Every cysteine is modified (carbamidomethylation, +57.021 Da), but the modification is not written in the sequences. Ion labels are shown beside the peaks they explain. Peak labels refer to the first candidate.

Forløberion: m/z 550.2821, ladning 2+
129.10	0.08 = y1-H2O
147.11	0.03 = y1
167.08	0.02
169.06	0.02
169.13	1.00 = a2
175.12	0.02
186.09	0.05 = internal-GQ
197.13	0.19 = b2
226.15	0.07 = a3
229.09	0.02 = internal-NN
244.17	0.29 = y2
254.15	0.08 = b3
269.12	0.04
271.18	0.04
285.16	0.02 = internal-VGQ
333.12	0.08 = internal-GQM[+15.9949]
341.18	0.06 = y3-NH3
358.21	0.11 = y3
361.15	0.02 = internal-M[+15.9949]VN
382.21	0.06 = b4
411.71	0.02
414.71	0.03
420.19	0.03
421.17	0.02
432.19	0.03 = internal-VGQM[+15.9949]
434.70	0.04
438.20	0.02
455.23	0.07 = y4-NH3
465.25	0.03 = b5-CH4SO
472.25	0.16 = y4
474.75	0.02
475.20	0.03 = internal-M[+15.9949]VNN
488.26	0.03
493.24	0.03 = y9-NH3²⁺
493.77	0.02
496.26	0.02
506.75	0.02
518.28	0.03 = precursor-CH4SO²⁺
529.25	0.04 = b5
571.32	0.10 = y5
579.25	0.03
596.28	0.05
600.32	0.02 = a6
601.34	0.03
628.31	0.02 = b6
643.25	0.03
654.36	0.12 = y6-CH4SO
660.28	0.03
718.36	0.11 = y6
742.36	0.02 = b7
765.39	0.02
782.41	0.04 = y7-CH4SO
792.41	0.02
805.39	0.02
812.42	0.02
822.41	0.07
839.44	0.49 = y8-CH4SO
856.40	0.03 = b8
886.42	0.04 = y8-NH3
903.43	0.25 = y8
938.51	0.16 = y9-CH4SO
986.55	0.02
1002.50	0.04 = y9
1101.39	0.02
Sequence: PVGQM[+15.9949]VNNPK 0.99
Mods: oxidation on M5; Observed mass: 1098.550 Da

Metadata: Sample species: Homo sapiens. Experimental condition: clinical group: histologically normal; time: fetal; material: ovary; extract: basic reversed-phase peptide fractionation; method: basic reversed-phase fractionation, LTQ Orbitrap Elite; fraction: 15. Dissociation method: HCD.